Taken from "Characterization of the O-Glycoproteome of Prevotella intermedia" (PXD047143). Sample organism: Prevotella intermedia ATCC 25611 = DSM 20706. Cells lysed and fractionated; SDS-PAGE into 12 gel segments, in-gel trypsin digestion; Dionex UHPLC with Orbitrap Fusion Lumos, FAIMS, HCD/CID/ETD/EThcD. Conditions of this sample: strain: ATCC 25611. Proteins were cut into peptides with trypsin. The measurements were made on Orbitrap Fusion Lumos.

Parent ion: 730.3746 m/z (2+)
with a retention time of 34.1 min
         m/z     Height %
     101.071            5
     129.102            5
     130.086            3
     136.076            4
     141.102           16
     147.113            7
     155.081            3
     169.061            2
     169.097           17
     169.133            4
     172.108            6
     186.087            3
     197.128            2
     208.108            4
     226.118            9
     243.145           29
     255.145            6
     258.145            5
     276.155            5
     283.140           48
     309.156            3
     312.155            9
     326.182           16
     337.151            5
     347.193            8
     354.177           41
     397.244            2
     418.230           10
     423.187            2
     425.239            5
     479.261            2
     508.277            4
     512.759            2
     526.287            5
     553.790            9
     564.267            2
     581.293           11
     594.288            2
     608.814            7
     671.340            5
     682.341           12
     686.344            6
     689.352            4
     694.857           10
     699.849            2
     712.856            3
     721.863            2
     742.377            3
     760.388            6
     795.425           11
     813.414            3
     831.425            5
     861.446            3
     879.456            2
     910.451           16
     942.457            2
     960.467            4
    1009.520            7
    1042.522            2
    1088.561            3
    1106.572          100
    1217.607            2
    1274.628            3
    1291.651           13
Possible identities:
1. APGQPVDLTYAAEK 99%
Calculated monoisotopic mass: 1458.7355 Da
Share of listed intensity explained: 84%
Bond coverage: 13 of 13
Cleavage: one end was not made by the enzyme
Order taken from the database: none
Peak annotations: 147.113 y1; 276.155 y2; 347.193 y3; 418.230 y4; 581.293 y5; 682.341 y6; 795.425 y7; 910.451 y8; 1009.520 y9; 1106.572 y10; 553.790 y10^2+; 1291.651 y12; 694.857 y13^2+; 169.097 b2; 226.118 b3; 354.177 b4; 879.456 b9; 1042.522 b10; 129.102 y1-H2O; 130.086 y1-NH3; 258.145 y2-H2O; 564.267 y5-NH3; 1088.561 y10-H2O; 1217.607 y11-NH3; 608.814 y11-H2O^2+; 1274.628 y12-NH3; 686.344 y13-NH3^2+; 208.108 b3-H2O; 337.151 b4-NH3; 861.446 b9-H2O; 141.102 a2; 326.182 a4; 721.863 precursor-NH3^2+; 155.081 internal PG; 169.133 internal PV-CO; 186.087 internal GQ; 197.128 internal PV; 283.140 internal PGQ; 312.155 internal PVD; 425.239 internal PVDL; 479.261 internal PGQPV; 526.287 internal PVDLT; 594.288 internal PGQPVD; 689.352 internal PVDLTY; 101.071 Imm-Q; 136.076 Imm-Y